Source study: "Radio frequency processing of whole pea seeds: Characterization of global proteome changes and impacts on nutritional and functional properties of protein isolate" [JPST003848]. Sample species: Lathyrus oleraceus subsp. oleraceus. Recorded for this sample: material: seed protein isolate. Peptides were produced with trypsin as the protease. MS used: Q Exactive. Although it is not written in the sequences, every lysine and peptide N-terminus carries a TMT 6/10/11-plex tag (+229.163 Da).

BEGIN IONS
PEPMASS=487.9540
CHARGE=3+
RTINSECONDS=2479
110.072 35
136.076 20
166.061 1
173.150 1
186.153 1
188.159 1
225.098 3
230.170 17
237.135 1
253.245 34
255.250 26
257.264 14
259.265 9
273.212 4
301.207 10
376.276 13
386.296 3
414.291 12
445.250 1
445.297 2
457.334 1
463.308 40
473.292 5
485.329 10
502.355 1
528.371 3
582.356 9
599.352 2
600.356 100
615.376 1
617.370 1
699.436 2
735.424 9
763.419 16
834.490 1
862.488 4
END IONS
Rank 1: ALADYVHSK
Chance of being right: 0.99
Other contenders: none in contention
Mods: only the fixed ones; Calculated mass: 1460.8393 Da; Mass error: +0.6 ppm; Explained intensity: 75%; Cleavages seen: 8 of 8; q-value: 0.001; Neutral mass: 1460.840 Da; Residues the ladder does not order: none
Fragment ions: immonium H (110.072) | immonium Y (136.076) | int HS (225.098) | cleaved tag (230.170) | int VH (237.135) | a1 (273.212) | b1 (301.207) | y1 (376.276) | a2 (386.296) | b2 (414.291) | y2-H2O (445.297) | a3 (457.334) | y2 (463.308) | b3 (485.329) | y3-H2O (582.356) | b4 (600.356) | y4 (699.436) | a5 (735.424) | b5 (763.419) | a6 (834.490) | b6 (862.488)